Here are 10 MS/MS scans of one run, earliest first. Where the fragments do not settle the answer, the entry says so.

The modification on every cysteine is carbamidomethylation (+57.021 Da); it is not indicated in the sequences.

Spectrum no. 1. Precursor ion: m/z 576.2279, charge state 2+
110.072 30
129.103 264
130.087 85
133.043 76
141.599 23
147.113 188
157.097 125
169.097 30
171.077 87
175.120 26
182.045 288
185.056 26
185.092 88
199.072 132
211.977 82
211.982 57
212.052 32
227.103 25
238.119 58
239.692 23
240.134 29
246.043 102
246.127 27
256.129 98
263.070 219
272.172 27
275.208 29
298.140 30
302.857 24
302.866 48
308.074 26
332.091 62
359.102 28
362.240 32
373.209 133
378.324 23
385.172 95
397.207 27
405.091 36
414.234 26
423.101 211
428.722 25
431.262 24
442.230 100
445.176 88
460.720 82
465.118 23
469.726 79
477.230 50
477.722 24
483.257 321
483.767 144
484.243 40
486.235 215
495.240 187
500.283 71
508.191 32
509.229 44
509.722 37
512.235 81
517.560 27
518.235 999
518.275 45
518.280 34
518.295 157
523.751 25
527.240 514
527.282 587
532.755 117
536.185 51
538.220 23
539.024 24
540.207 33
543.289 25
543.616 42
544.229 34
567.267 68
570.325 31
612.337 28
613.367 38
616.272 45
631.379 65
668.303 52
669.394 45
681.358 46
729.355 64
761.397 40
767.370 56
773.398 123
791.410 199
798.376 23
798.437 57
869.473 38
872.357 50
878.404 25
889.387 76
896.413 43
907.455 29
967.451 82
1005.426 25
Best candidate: DM[Oxidation]CLSS[Phospho]SKK [0.75]; or DM[Oxidation]CLS[Phospho]SSKK [0.20]
Protein's organism: Homo sapiens | Precursor neutral mass: 1150.441 Da
Assigned peaks (best match): 129.10 y1-H2O+ | 130.09 y1-NH3+ | 133.04 imm(C(cam)) | 147.11 y1+ | 199.07 b2-CH4SO+ | 263.07 b2+ | 275.21 y2+ | 359.10 b3-CH4SO+ | 362.24 y3+ | 405.09 b3-H2O+ | 423.10 b3+ | 431.26 y4-H3PO4+ | 469.73 y8-H3PO4++ | 508.19 a4+ | 518.30 y5-H3PO4+ | 527.24 parent-H3PO4++ | 536.19 b4+ | 544.23 parent-CH4SO++ | 616.27 y5+ | 631.38 y6-H3PO4+ | 729.36 y6+ | 791.41 y7-H3PO4+ | 872.36 y7-NH3+ | 889.39 y7+

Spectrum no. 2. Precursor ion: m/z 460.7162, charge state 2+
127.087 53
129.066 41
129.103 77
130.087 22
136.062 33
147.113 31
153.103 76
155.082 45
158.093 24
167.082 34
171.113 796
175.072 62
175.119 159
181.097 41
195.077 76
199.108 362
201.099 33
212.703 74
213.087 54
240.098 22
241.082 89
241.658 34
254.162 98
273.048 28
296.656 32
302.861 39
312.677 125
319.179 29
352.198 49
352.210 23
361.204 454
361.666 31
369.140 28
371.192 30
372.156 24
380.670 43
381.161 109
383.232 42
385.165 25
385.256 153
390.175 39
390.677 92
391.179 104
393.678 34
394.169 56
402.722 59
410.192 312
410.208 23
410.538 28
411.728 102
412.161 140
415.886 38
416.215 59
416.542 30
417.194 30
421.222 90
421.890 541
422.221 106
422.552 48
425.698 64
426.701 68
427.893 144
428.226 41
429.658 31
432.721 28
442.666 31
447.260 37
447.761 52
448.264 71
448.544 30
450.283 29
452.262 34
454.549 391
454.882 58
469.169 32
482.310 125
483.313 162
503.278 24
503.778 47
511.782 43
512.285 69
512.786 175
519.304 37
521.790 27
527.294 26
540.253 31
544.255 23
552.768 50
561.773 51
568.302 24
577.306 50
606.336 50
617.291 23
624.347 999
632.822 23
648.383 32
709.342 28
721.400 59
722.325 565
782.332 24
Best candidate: TPPRPVS[Phospho]S [0.90]; or TPPRPVSS[Phospho] [0.10]
Precursor mass error: +1.5 ppm | Protein's organism: Homo sapiens | Precursor neutral mass: 919.418 Da
Assigned peaks (best match): 171.11 a2+ | 175.07 y2-H3PO4+ | 181.10 b2-H2O+ | 199.11 b2+ | 254.16 internal PR | 273.05 y2+ | 312.68 y6-H3PO4++ | 361.20 y7-H3PO4++ | 361.67 y6++ | 371.19 y4-H3PO4+ | 410.19 y7++ | 411.73 parent-H3PO4++ | 448.26 internal PPRP | 450.28 internal PRPV | 452.26 b4+ | 469.17 y4+ | 527.29 y5-H3PO4+ | 624.35 y6-H3PO4+ | 648.38 b6+ | 721.40 y7-H3PO4+ | 722.33 y6+

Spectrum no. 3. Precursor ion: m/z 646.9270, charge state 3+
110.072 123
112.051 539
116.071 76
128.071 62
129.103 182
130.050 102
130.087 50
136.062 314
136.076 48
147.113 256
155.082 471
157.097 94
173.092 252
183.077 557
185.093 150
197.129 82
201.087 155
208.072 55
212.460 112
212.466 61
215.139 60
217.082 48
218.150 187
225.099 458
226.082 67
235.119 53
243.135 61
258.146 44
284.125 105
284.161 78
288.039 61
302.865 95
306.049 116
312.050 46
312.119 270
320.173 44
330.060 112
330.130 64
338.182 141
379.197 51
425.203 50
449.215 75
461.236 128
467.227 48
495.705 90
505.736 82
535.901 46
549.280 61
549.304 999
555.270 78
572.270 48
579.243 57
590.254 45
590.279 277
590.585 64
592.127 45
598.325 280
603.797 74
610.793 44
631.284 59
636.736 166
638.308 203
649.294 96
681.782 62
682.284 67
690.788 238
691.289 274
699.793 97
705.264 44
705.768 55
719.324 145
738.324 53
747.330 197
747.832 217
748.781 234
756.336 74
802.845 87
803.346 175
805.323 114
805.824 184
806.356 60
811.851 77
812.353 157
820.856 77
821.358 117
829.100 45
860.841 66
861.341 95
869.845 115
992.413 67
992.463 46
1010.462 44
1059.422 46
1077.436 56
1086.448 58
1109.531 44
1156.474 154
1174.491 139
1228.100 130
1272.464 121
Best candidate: EAELSHPSS[Phospho]DSEENEAK [0.85]; or EAELSHPS[Phospho]SDSEENEAK [0.10]
Precursor mass error: +3.3 ppm | Protein's organism: Homo sapiens | Precursor neutral mass: 1937.759 Da
Assigned peaks (best match): 110.07 imm(H) | 129.10 y1-H2O+ | 130.09 y1-NH3+ | 147.11 y1+ | 173.09 a2+ | 183.08 b2-H2O+ | 201.09 b2+ | 218.15 y2+ | 312.12 b3-H2O+ | 320.17 internal LSH-H2O | 330.13 b3+ | 338.18 internal LSH | 425.20 b4-H2O+ | 461.24 y4+ | 467.23 internal ELSH | 495.71 y9-H3PO4++ | 572.27 y5-H2O+ | 590.28 y5+ | 636.74 y11++ | 649.29 b6-H2O+ | 690.79 b13-H3PO4++ | 691.29 b13-H3PO4++ iso1 | 699.79 y13-H3PO4++ | 705.26 y12++ | 705.77 y12++ iso1 | 719.32 y6+ | 748.78 y13++ | 756.34 y14-H3PO4++ | 805.32 y14++ | 805.82 y14++ iso1 | 806.36 y7+ | 820.86 y15-H3PO4++ | 821.36 y15-H3PO4++ iso1 | 860.84 y15-H2O++ | 861.34 y15-H2O++ iso1 | 869.85 y15++ | 1077.44 y10-H3PO4+ | 1174.49 y11-H3PO4+ | 1272.46 y11+

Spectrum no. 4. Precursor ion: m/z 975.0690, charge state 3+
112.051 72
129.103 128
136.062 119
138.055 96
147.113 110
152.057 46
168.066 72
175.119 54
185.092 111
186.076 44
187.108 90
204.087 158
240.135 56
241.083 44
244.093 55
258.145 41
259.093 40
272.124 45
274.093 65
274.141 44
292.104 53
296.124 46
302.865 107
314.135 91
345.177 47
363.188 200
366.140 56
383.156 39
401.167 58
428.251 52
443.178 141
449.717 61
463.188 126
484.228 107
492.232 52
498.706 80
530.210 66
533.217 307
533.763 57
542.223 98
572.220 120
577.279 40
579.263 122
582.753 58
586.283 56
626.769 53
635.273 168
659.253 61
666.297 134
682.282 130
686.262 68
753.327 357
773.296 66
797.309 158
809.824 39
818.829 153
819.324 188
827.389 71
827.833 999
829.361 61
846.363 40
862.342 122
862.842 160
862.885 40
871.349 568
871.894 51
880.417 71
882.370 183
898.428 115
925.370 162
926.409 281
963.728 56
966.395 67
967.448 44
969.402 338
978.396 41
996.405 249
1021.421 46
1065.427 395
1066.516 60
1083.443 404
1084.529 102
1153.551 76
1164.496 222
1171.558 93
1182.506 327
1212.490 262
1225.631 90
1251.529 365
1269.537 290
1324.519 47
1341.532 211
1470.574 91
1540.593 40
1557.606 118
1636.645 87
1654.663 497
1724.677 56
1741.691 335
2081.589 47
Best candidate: KASS[Phospho]DLDQASVSPSEEENSESSSESEK [0.55]; or KAS[Phospho]SDLDQASVSPSEEENSESSSESEK [0.45]
Protein's organism: Homo sapiens | Precursor neutral mass: 2922.185 Da
Assigned peaks (best match): 129.10 y1-H2O+ | 147.11 y1+ | 185.09 internal SP | 187.11 internal SV | 241.08 internal EE-H2O | 244.09 internal DQ | 258.15 y2-H2O+ | 259.09 internal EE | 272.12 internal SPS | 274.14 internal SVS | 296.12 internal PSE-H2O | 314.14 internal PSE | 345.18 y3-H2O+ | 363.19 y3+ | 401.17 internal SPSE | 443.18 internal PSEE | 449.72 b9-H3PO4++ | 463.19 b8++ | 492.23 y4+ | 498.71 b9++ | 533.22 b10-H2O++ | 542.22 b10++ | 572.22 internal PSEEE | 579.26 y5+ | 582.75 b11-H2O++ | 586.28 b12-H3PO4++ | 635.27 b12++ | 666.30 y6+ | 682.28 b6+ | 686.26 internal PSEEEN | 753.33 y7+ | 797.31 b7+ | 818.83 y15-H2O++ | 819.32 y15-NH3++ | 827.39 b8-H3PO4+ | 827.83 y15++ | 862.34 y16-H2O++ | 862.84 y16-NH3++ | 871.35 y16++ | 871.89 b17-H3PO4++ | 882.37 y8+ | 898.43 b9-H3PO4+ | 925.37 b8+ | 969.40 y9+ | 978.40 b9-H2O+ | 996.41 b9+ | 1021.42 b19++ | 1065.43 b10-H2O+ | 1083.44 b10+ | 1084.53 b11-H3PO4+ | 1164.50 b11-H2O+ | 1171.56 b12-H3PO4+ | 1182.51 b11+ | 1212.49 y11+ | 1251.53 b12-H2O+ | 1269.54 b12+ | 1324.52 b25++ | 1341.53 y12+ | 1470.57 y13+ | 1540.59 y14-NH3+ | 1557.61 y14+ | 1636.65 y15-H2O+ | 1654.66 y15+ | 1724.68 y16-NH3+ | 1741.69 y16+

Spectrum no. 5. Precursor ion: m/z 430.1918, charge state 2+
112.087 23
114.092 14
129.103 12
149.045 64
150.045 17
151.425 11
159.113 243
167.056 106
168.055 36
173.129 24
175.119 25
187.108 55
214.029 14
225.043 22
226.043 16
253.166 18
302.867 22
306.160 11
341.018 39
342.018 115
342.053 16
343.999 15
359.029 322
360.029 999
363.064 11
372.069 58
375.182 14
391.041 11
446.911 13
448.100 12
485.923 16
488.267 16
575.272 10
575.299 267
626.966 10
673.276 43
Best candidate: SVSLS[Phospho]MR [0.75]; or SVS[Phospho]LSMR [0.25]
Protein's organism: Homo sapiens | Precursor neutral mass: 858.369 Da
Assigned peaks (best match): 112.09 imm(R-NH3) | 159.11 a2+ | 175.12 y1+ | 187.11 b2+ | 306.16 y2+ | 375.18 y3-H3PO4+ | 488.27 y4-H3PO4+ | 575.30 y5-H3PO4+ | 673.28 y5+

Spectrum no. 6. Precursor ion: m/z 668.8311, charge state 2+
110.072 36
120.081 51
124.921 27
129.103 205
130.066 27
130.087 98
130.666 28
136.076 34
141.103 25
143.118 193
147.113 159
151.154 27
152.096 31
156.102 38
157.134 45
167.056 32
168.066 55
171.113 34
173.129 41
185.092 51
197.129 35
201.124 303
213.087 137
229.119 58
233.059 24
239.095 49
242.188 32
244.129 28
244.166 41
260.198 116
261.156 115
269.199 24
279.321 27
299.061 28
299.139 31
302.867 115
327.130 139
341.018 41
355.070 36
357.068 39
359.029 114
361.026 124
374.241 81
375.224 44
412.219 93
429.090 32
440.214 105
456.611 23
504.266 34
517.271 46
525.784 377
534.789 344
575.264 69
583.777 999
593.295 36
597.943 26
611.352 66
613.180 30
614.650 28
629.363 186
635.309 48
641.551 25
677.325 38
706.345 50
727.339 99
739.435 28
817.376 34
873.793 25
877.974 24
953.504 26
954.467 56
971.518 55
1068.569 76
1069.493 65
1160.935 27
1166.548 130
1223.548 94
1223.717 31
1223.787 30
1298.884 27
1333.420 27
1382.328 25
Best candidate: GLPDNIS[Phospho]SVLNK [0.60]; or GLPDNISS[Phospho]VLNK [0.35]
Protein's organism: Homo sapiens | Precursor neutral mass: 1335.648 Da
Assigned peaks (best match): 129.10 y1-H2O+ | 130.09 y1-NH3+ | 143.12 a2+ | 147.11 y1+ | 171.11 b2+ | 185.09 internal PD-CO | 213.09 internal PD | 244.13 y2-NH3+ | 261.16 y2+ | 327.13 internal PDN | 374.24 y3+ | 440.21 internal LPDN | 534.79 y10-H3PO4++ | 575.26 y10-NH3++ | 583.78 y10++ | 593.30 b6-NH3+ | 629.36 y6-H3PO4+ | 727.34 y6+ | 954.47 y8+ | 971.52 y9-H3PO4+ | 1068.57 y10-H3PO4+ | 1069.49 y9+ | 1166.55 y10+

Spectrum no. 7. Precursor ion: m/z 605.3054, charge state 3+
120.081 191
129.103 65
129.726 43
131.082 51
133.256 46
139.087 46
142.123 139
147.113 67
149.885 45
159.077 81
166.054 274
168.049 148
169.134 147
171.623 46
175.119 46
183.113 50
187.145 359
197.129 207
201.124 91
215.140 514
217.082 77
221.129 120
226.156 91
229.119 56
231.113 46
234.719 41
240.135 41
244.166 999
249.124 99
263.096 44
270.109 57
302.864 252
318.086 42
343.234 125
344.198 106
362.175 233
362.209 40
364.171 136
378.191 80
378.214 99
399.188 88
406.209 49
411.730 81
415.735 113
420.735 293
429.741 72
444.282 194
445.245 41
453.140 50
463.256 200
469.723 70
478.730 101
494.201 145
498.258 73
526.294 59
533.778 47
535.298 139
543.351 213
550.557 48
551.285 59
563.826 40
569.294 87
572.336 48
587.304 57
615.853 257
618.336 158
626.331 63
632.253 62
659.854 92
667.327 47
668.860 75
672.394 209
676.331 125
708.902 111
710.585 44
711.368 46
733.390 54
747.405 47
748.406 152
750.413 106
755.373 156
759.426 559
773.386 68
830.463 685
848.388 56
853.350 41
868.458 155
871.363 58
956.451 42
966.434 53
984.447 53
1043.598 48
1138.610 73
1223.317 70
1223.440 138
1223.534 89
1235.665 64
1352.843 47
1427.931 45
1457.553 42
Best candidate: ITFTPSS[Phospho]GIASEVTVPK [0.80]; or ITFTPS[Phospho]SGIASEVTVPK [0.20]
Protein's organism: Homo sapiens | Precursor neutral mass: 1812.894 Da
Assigned peaks (best match): 120.08 imm(F) | 129.10 y1-H2O+ | 131.08 internal AS-CO | 147.11 y1+ | 159.08 internal AS | 183.11 internal VT-H2O | 187.15 a2+ | 197.13 b2-H2O+ | 201.12 internal VT | 215.14 b2+ | 217.08 internal SE | 221.13 internal TF-CO | 226.16 y2-H2O+ | 229.12 internal EV | 231.11 internal TF-H2O | 244.17 y2+ | 249.12 internal TF | 343.23 y3+ | 344.20 b3-H2O+ | 362.21 b3+ | 415.74 y8++ | 444.28 y4+ | 445.25 b4-H2O+ | 453.14 internal TPSS[Phospho] | 463.26 b4+ | 535.30 y11-H3PO4++ | 543.35 y5+ | 667.33 y13-H2O++ | 672.39 y6+ | 676.33 y13++ | 759.43 y7+ | 773.39 b8-H3PO4+ | 830.46 y8+ | 853.35 b8-H2O+ | 871.36 b8+ | 956.45 a9+ | 966.43 b9-H2O+ | 984.45 b9+

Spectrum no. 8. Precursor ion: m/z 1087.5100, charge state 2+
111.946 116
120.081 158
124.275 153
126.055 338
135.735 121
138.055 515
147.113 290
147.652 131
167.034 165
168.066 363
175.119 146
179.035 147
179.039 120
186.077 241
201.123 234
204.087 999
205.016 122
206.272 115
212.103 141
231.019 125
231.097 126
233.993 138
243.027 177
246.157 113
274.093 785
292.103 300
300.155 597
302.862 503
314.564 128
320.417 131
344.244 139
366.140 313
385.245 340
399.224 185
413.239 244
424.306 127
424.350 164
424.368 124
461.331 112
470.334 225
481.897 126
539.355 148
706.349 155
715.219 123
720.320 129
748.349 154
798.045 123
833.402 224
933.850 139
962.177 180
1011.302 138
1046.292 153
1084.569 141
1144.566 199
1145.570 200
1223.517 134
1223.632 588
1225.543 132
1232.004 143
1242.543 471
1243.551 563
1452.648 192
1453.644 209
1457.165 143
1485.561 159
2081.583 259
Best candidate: AIDIYEQVGTNAM[Oxidation]DS[Phospho]PLLK [0.90]
Precursor mass error: +1.9 ppm | Protein's organism: Homo sapiens | Precursor neutral mass: 2173.005 Da
Assigned peaks: 147.11 y1+ | 300.16 b3+ | 385.25 a4+ | 413.24 b4+ | 470.33 y4+ | 539.36 y5-H3PO4+ | 833.40 b7+ | 1144.57 y11-H3PO4+ | 1145.57 y11-H3PO4+ iso1 | 1242.54 y11+ | 1243.55 y11+ iso1 | 1452.65 y13-NH3+ | 1453.64 y13-NH3+ iso1

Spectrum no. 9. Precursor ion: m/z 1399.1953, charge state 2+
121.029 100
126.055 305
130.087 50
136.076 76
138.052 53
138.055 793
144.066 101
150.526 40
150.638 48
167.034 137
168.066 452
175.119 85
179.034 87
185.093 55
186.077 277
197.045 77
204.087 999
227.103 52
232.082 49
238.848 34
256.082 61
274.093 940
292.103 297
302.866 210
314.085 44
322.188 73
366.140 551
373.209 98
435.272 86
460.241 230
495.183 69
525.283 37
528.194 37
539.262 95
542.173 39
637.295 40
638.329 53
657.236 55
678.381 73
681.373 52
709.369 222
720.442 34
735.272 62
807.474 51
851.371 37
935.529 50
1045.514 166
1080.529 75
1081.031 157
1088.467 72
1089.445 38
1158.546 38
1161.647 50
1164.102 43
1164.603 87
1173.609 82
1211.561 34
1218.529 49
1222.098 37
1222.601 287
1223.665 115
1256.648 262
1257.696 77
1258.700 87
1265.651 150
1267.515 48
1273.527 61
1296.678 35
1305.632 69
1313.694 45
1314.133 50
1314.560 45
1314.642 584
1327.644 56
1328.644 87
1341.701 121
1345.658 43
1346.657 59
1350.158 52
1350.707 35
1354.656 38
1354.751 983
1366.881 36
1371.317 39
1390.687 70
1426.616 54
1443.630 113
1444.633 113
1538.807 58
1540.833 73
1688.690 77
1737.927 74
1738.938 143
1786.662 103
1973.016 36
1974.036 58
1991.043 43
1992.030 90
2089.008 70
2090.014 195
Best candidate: VAPSPWAPSS[Phospho]PTGQPPPGAQSSVVIFR [0.65]; or VAPSPWAPS[Phospho]SPTGQPPPGAQSSVVIFR [0.30]
Protein's organism: Homo sapiens | Precursor neutral mass: 2796.376 Da
Assigned peaks (best match): 175.12 y1+ | 322.19 y2+ | 435.27 y3+ | 638.33 b6+ | 681.37 a7+ | 709.37 b7+ | 720.44 y6+ | 807.47 y7+ | 935.53 y8+ | 1080.53 y21++ | 1081.03 y21++ iso1 | 1222.10 y23++ | 1257.70 y12+ | 1258.70 y12+ iso1 | 1305.63 y25-NH3++ | 1314.13 y25++ | 1345.66 b14-H3PO4+ | 1346.66 b14-H3PO4+ iso1 | 1354.75 y13+ | 1390.69 parent-NH3++ | 1426.62 b14-NH3+ | 1443.63 b14+ | 1444.63 b14+ iso1 | 1737.93 y17+ | 1738.94 y17+ iso1 | 1991.04 y20-H3PO4+ | 1992.03 y20-H3PO4+ iso1 | 2089.01 y20+

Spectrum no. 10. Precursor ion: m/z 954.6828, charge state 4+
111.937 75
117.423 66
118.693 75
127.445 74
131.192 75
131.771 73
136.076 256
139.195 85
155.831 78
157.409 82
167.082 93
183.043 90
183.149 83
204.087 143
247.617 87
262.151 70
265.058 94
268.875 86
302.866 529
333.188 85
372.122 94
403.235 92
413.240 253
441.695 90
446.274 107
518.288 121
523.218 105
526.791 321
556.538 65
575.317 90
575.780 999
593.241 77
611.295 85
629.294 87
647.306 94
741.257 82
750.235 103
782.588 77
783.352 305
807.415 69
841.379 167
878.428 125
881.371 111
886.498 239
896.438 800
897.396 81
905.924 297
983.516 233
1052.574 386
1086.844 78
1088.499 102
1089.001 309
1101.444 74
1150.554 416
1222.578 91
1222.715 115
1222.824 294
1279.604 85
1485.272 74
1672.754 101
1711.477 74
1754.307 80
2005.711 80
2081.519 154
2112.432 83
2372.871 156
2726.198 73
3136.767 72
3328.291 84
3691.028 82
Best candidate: EGS[Phospho]LGDELLPLGYSEPEQQEGASAGAPS[Phospho]PTLELASR [0.85]; or other [0.15]
Precursor mass error: +4.1 ppm | Protein's organism: Homo sapiens | Precursor neutral mass: 3814.702 Da
Assigned peaks: 136.08 imm(Y) | 262.15 y2+ | 265.06 internal PS[Phospho] | 333.19 y3+ | 446.27 y4+ | 526.79 y10-H3PO4++ | 575.32 y5+ | 575.78 y10++ | 611.30 y11++ | 647.31 internal PLGYSE | 750.24 b7-H2O+ | 783.35 b8-H3PO4+ | 886.50 y8+ | 896.44 b9-H3PO4+ | 1052.57 y10-H3PO4+ | 1088.50 y21++ | 1150.55 y10+

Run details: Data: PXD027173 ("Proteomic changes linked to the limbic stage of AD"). The sample under study is from Homo sapiens. Sample conditions: material: brain tissue, entorhinal cortex; clinical group: Alzheimer's disease (Braak stage III-IV); extract: Fe(III)-IMAC phosphopeptide enrichment. For digestion, trypsin was used. Mass spectrometer Q Exactive HF, fragmentation HCD.